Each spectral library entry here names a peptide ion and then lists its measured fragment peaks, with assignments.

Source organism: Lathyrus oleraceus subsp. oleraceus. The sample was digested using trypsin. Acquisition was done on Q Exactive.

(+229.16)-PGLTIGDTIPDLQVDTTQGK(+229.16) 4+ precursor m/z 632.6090
185.092 20 PD-CO internal
213.087 90 PD internal
230.170 50 intact tag
242.150 12 LQ internal
253.248 60
255.255 56
256.093 15
257.261 47
259.265 30
326.171 40 IPD internal
343.197 18
376.275 35 y1
384.244 21 b2
433.297 93 y2
454.230 40 PDLQ internal
469.333 20 a3
489.360 15
497.328 48 b3
543.346 13 y3-H2O
544.329 23 y3-NH3
554.350 12
561.355 43 y3
580.365 43 b4-H2O
593.313 22
598.376 100 b4
662.403 25 y4
683.465 11 a5
693.449 14 b5-H2O
706.397 13
711.460 38 b5
763.451 24 y5
768.481 20 b6
777.434 21
878.477 44 y6
883.508 87 b7
940.526 13
956.561 12 a8
966.545 50 b8-H2O
977.547 24 y7
984.556 44 b8
Confidence: 98%